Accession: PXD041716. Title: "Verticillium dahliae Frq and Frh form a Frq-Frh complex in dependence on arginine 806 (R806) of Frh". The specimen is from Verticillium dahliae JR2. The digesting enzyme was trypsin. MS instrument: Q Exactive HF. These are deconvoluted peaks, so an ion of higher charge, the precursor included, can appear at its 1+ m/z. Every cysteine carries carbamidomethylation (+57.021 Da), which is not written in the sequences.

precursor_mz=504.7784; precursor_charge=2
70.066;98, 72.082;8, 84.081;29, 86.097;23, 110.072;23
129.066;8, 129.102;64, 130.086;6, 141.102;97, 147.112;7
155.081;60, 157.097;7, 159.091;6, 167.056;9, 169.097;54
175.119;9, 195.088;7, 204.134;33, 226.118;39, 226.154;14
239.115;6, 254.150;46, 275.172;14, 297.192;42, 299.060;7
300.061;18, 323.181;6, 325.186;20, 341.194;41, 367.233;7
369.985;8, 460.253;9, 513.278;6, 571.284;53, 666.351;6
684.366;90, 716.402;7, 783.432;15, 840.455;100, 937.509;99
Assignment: APGVLTEHGK
Estimated probability: 99%
Modifications: none
Formula: C44H73N13O14
Intensity explained: 91%
Protein: Citrate synthase (BJF96_g5019, A0A2J8E507)
Protein positions: 390-399
Taxon: Verticillium dahliae
Precursor neutral mass: 1007.542 Da
Interpreted peaks: y8 (840.455), y9 (937.509), imm(P) (70.066), a2 (141.102), y6 (684.366), y1-H2O (129.102), internal PG (155.081), b2 (169.097), y5 (571.284), internal PGV (254.150), a4 (297.192), y3 (341.194), b3 (226.118), y2 (204.134), imm(K-NH3) (84.081), imm(L/I) (86.097), imm(H) (110.072), b4 (325.186), y7 (783.432), y9-H2O^2 (460.253), imm(V) (72.082), internal PGVL (367.233), y1 (147.112), internal HG (195.088), internal GV (157.097), y1-NH3 (130.086), y3-H2O (323.181), y6-H2O (666.351)